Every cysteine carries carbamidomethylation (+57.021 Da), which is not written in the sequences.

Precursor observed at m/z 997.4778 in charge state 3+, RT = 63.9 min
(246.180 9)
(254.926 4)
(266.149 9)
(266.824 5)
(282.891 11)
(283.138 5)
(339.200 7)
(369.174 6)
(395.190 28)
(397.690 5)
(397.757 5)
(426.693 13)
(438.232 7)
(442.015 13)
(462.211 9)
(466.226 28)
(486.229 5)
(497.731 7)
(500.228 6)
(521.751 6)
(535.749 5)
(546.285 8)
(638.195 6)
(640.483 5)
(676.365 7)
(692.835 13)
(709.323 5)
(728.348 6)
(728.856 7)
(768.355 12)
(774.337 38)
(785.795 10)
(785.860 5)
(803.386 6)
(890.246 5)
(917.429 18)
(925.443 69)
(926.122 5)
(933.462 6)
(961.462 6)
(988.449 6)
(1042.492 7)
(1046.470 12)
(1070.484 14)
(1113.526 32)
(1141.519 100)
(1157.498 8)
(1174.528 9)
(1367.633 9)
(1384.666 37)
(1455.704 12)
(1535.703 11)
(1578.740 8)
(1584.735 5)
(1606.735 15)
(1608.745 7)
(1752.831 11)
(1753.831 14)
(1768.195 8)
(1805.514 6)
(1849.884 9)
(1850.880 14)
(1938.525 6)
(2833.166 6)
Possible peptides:
1. FPEREDPQAAPPAEAPIQENGEANGEVK (high, 99%)
Mods: none
Formula: C128H196N36O47
Monoisotopic mass: 2989.4054 Da
Error: +2.1 ppm
Backbone bonds with an ion: 14 of 27
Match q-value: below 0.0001
From protein: Vigilin (HDLBP, A0A671VJ82)
Protein positions: 913-940
Species: Sparus aurata
Neutral mass: 2989.412 Da
Residues whose order the peaks leave open: F1-D6, P7-Q8, P12-A13, P16-I17, G21-A23, N24-E26, V27-K28
Ion assignments: 246.180 (y2), 546.285 (y5), 803.386 (y8), 917.429 (y9), 1046.470 (y10), 1174.528 (y11), 1384.666 (y13), 692.835 (y13++), 1455.704 (y14), 728.348 (y14++), 1584.735 (y15), 1752.831 (y17), 1849.884 (y18), 925.443 (y18++), 774.337 (b6), 500.228 (b8++), 1070.484 (b9), 535.749 (b9++), 1141.519 (b10), 1535.703 (b14), 768.355 (b14++), 1606.735 (b15), 1157.498 (y11-NH3), 1367.633 (y13-NH3), 1042.492 (a9), 1113.526 (a10), 1578.740 (a15), 266.149 (int APP), 339.200 (int PIQ), 369.174 (int PAEA), 395.190 (int PPAE), 466.226 (int PPAEA), 1753.831 (y17 M+1), 1850.880 (y18 M+1)

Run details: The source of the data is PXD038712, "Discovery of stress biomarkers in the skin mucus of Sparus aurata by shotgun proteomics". The sample was sourced from Sparus aurata. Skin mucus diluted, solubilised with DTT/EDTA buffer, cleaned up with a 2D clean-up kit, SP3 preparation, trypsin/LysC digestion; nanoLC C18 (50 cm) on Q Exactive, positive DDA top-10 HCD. Sample details: material: skin mucus; treatment: hypoxia. Proteins were cut into peptides with trypsin. Instrument of acquisition: Q Exactive.